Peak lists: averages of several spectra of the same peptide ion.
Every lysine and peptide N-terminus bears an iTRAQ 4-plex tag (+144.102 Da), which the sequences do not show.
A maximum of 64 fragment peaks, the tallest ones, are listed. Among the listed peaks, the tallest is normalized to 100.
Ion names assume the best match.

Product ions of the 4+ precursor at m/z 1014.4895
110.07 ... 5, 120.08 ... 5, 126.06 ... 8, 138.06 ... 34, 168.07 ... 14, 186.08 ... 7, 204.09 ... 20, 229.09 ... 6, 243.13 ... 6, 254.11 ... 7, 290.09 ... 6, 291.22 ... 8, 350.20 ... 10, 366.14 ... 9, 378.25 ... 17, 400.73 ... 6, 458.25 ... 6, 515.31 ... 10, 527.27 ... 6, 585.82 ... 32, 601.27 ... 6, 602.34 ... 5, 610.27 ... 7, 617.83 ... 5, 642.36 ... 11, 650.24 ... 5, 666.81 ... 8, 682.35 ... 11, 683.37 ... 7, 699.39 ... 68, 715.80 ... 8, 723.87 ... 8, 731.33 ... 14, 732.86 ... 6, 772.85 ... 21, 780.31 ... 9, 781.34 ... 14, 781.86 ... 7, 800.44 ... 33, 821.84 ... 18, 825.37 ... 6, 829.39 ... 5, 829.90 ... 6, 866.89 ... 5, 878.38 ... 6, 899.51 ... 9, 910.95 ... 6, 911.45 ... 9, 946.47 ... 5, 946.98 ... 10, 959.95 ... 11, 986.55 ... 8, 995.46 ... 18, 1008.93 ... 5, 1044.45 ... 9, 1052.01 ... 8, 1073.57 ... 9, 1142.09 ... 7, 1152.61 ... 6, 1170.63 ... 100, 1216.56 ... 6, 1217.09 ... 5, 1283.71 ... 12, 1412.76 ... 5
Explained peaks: Imm-H at 110.07, int NGG at 229.09, int LE at 243.13, y1 at 291.22, y5^2 at 350.20, y2 at 378.25, y6^2 at 400.73, b3 at 458.25, y3 at 515.31, b4-H3PO4 at 527.27, y10^2 at 585.82, y4 at 602.34, b10-H3PO4^2 at 610.27, y11^2 at 642.36, b10-H2O^2 at 650.24, b11-H3PO4^2 at 666.81, b5-H3PO4 at 683.37, y5 at 699.39, b11^2 at 715.80, b12-H3PO4^2 at 731.33, b12^2 at 780.31, b5 at 781.34, b13-H3PO4^2 at 781.86, y6 at 800.44, b13-H2O^2 at 821.84, y7 at 899.51, b17-H3PO4^2 at 959.95, y8 at 986.55, b18-H3PO4^2 at 995.46, b17^2 at 1008.93, b18^2 at 1044.45, b19-H3PO4^2 at 1052.01, y9 at 1073.57, y10-H2O at 1152.61, y10 at 1170.63, b23-H3PO4^2 at 1216.56, y11 at 1283.71, y12 at 1412.76
Suggested sequence: ANQS[+79.9663]RPNSS[+79.9663]ALETLGGEALTNGGLELPSSVTPSHSK
Confidence: 0.50
Other candidates: ANQS[+79.9663]RPNS[+79.9663]SALETLGGEALTNGGLELPSSVTPSHSK - 0.45
Protein match: Serine/threonine-protein kinase 10 (Stk10, O55098); Protein's organism: Mus musculus

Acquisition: Sampled organism(s): Mus musculus. Fragmentation by HCD.